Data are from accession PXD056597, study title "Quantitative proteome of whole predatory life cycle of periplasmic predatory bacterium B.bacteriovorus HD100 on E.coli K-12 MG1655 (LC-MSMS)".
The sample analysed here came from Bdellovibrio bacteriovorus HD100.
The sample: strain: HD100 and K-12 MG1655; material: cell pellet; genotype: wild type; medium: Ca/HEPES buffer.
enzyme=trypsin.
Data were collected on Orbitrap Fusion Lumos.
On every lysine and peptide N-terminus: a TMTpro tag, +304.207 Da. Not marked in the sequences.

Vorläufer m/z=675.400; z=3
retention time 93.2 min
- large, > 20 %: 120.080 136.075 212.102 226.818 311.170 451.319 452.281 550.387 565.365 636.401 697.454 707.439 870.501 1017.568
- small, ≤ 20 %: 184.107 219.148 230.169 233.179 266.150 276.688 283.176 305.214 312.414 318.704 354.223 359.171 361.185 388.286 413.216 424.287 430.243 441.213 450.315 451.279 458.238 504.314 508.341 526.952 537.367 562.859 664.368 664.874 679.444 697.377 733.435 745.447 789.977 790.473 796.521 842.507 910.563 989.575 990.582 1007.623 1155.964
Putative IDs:
#1 FIAAYFPNVFVK	99%
Chemical formula: C89[13C]14H152N16[15N]4O21 | Theoretical neutral mass: 2023.1792 Da | Source protein: ATP-dependent RNA helicase (deaD, Q6MN50) | Location: 477-488 | Precursor neutral mass: 2023.178 Da | Residues the ladder does not order: none
Peaks accounted for:
m/z 120.080: immonium F
m/z 136.075: immonium Y
m/z 184.107: internal PN-CO
m/z 212.102: internal PN
m/z 305.214: whole tag
m/z 311.170: internal PNV
m/z 359.171: internal FPN
m/z 361.185: internal NVF
m/z 424.287: a1
m/z 451.319: y1
m/z 452.281: b1
m/z 458.238: internal FPNV
m/z 504.314: y6^2
m/z 537.367: a2
m/z 550.387: y2
m/z 565.365: b2
m/z 636.401: b3
m/z 679.444: y3-H2O
m/z 697.454: y3
m/z 707.439: b4
m/z 796.521: y4
m/z 842.507: a5
m/z 870.501: b5
m/z 910.563: y5
m/z 989.575: a6
m/z 990.582: y6-NH3
m/z 1007.623: y6
m/z 1017.568: b6